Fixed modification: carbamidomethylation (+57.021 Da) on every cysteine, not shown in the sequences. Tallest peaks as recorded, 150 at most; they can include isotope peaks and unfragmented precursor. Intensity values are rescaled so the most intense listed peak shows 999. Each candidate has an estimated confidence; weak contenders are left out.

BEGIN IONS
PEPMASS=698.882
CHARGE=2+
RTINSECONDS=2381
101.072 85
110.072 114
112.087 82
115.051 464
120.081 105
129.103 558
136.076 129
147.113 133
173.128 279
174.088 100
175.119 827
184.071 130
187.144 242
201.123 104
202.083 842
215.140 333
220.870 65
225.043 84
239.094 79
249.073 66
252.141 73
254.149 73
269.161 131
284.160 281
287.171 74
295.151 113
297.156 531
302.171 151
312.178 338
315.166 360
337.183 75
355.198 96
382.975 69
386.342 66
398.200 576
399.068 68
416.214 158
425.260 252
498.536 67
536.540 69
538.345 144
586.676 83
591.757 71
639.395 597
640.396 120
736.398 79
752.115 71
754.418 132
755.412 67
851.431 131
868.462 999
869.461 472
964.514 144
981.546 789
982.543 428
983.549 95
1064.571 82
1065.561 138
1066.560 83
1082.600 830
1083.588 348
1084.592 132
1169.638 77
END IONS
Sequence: (carb)-ASLTLNDTLLHR (prob. 0.99)
Protein match: Calpain-1 catalytic subunit (CAPN1, P07384)
Neutral mass: 1395.749 Da
Assignments:
y7 868.46
b2 202.08
y9 1082.60
y1 175.12
y8 981.55
y5 639.40
b4-H2O 398.20
b3-H2O 297.16
y7 13C 869.46
b1 115.05
y8 13C 982.54
b3 315.17
y2 312.18
internal LT 215.14
internal SLT-H2O 284.16
internal SL-CO 173.13
y3 425.26
internal LT-CO 187.14
b4 416.21
internal SLT 302.17
y4 538.35
y8-NH3 964.51
y9-NH3 1065.56
y6 754.42
y7-NH3 851.43
b2-H2O 184.07
y5 13C 640.40
Imm-H 110.07
y2-NH3 295.15
internal SL 201.12
a2 174.09
y8 13C2 983.55
y9-NH3 13C 1066.56
Imm-R-NH3 112.09
a3 287.17

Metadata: Sample origin: Homo sapiens. The sample: material: lung tissue; clinical group: lung squamous cell carcinoma tumor; method: label-free LC-MS/MS, Q Exactive, basic reversed-phase fractionation; fraction: bRPLC fraction 09. These are HCD spectra.